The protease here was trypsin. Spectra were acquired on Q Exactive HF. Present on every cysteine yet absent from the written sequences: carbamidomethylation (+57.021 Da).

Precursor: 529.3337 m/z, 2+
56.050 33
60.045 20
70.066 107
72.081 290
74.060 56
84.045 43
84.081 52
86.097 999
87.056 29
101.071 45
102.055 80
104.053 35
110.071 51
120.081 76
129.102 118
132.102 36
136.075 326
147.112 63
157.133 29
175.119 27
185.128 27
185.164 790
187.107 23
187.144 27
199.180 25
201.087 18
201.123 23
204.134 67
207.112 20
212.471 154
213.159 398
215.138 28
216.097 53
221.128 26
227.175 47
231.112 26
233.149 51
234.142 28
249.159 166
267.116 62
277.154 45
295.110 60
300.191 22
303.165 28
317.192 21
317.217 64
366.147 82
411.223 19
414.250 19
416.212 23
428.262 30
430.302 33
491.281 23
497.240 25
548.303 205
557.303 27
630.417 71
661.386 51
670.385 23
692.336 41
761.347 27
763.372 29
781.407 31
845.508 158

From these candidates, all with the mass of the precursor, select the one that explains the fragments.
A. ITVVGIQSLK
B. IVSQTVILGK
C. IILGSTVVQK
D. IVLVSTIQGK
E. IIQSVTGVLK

The answer is B. The b and y ion matches total 2 for A, 8 for B, 3 for C, 4 for D and 2 for E.

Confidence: 0.99
Peaks accounted for: 147.112: y1 | 204.134: y2 | 317.217: y3 | 430.302: y4 | 630.417: y6 | 845.508: y8 | 213.159: b2 | 300.191: b3 | 129.102: y1-H2O | 187.107: y2-NH3 | 414.250: y8-H2O²⁺ | 411.223: b4-NH3 | 185.164: a2 | 199.180: int. IL-CO | 201.123: int. TV | 216.097: int. SQ | 227.175: int. IL | 416.212: int. VSQT | 60.045: imm(S) | 72.081: imm(V) | 74.060: imm(T) | 84.045: imm(Q-NH3) | 84.081: imm(K-NH3) | 86.097: imm(L/I) | 101.071: imm(Q)